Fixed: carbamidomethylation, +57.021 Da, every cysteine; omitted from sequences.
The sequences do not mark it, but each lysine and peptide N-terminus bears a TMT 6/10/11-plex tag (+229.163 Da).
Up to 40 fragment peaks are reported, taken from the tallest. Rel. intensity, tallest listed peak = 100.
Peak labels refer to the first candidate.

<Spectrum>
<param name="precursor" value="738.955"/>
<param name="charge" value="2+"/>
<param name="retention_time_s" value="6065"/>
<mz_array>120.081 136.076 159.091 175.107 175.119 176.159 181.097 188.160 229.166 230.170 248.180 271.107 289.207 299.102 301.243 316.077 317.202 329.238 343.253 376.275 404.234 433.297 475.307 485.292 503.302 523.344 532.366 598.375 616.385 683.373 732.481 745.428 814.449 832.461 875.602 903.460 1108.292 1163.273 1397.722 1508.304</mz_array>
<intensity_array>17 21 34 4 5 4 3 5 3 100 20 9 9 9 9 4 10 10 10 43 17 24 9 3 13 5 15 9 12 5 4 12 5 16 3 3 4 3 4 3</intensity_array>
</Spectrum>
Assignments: y1 +K at 376.28 | y2 +G at 433.30 | y3 +V at 532.37 | y5 +SI at 732.48 | b1 +S at 317.20 | b2 +S at 404.23 | b3 +V at 503.30 | b4 +L at 616.39 | b5 +E at 745.43 | b6 +S at 832.46 | b3-H2O at 485.29 | b4-H2O at 598.38 | b6-H2O at 814.45 | a1 at 289.21 | a3 at 475.31 | tag ion at 230.17
Candidate: SSVLESIVGK [99%]
Mods: only the fixed ones
Elemental formula: C60[13C]8H119N13[15N]2O20
Backbone bonds with an ion: 9 of 9
Neutral mass: 1475.895 Da
Residues whose order the peaks leave open: none

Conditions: The digesting enzyme was trypsin. The fragmentation method was HCD, and the measurements were made on Q Exactive.